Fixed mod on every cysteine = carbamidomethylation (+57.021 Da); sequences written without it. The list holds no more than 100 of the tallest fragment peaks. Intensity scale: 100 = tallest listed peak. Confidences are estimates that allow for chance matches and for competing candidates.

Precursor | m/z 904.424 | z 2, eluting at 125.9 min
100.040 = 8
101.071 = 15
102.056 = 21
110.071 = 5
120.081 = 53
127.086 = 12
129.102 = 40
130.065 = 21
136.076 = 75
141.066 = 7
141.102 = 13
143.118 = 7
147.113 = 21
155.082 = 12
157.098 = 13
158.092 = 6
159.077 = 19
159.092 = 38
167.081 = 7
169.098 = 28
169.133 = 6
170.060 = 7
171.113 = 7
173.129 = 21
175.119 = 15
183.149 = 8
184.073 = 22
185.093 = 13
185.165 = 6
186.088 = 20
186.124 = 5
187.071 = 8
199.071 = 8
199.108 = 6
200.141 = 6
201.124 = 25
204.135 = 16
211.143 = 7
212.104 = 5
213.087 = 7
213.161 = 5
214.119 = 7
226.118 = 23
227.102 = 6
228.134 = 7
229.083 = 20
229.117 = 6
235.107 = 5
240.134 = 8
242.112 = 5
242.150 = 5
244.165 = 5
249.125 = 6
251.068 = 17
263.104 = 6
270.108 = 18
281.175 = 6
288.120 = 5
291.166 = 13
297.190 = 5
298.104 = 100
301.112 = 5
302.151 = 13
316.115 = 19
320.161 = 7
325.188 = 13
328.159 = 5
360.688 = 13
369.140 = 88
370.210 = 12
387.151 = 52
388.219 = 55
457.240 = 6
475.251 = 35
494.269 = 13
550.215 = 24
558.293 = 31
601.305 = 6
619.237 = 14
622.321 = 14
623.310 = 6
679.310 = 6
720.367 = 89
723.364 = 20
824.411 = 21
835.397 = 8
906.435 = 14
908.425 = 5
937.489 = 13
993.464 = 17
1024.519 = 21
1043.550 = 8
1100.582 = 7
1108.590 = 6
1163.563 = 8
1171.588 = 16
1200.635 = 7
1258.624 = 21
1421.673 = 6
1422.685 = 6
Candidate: [Acetyl]-GESAYSFSLTTFSPSGK (99%)
Molecular formula: C81H118N18O29
Theoretical neutral mass: 1806.8312 Da
Matched intensity: 57%
Backbone bonds with an ion: 16 of 16
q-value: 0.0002
From protein: Proteasome subunit alpha type (D9Q98_008870, A0A9D4TIZ7)
Taxon: Chlorella vulgaris
Annotation: 147.113 y1; 204.135 y2; 291.166 y3; 388.219 y4; 475.251 y5; 622.321 y6; 723.364 y7; 824.411 y8; 937.489 y9; 1024.519 y10; 1171.588 y11; 1258.624 y12; 1421.673 y13; 100.040 b1; 229.083 b2; 316.115 b3; 387.151 b4; 550.215 b5; 129.102 y1-H2O; 186.124 y2-H2O; 370.210 y4-H2O; 457.240 y5-H2O; 298.104 b3-H2O; 369.140 b4-H2O; 619.237 b6-H2O; 288.120 a3; 141.066 int(SA-H2O); 157.098 int(SP-CO); 159.077 int(SA); 167.081 int(SP-H2O); 173.129 int(SL-CO); 185.093 int(SP); 201.124 int(SL); 235.107 int(AY); 242.112 int(PSG); 249.125 int(TF); 102.056 imm. E; 120.081 imm. F; 136.076 imm. Y; 1422.685 y13+i

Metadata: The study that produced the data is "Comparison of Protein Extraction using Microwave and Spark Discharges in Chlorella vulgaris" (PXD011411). The sample was prepared from Chlorella vulgaris. Experimental condition: material: whole cells; treatment: spark discharge; extract: pellet; time: directly processed. Cleavage enzyme: trypsin. Instrument = Q Exactive; fragmentation = HCD.